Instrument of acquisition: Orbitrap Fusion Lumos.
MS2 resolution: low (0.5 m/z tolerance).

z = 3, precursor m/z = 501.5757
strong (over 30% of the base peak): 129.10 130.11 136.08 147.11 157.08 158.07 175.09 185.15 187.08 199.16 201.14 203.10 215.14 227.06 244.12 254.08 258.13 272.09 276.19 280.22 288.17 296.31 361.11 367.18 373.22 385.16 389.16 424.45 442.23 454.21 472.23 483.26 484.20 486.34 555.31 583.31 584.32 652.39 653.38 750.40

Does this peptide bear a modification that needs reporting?
Yes (phosphorylation on S10).

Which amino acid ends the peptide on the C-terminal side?
Lysine [K].

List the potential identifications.
1. SPSLSPSPPS[Phospho]PIEK | probable, 95%

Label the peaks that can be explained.
652.39 [y6-H3PO4] | 424.45 [y7++] | 147.11 [y1] | 472.23 [b5] | 185.15 [b2] | 129.10 [y1-H2O] | 389.16 [y3] | 276.19 [y2] | 244.12 [a3] | 157.08 [a2] | 486.34 [y4] | 750.40 [y6] | 272.09 [b3] | 385.16 [b4] | 555.31 [y5-H3PO4]

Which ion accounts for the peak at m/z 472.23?
What appears at m/z 472.23 is b5, namely the first 5 residues (SPSLS), charge 1+.

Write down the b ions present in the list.
b2, b3, b4 and b5.

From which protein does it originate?
Microtubule-associated protein 1B (Map1b, P14873), residues 1251 to 1264.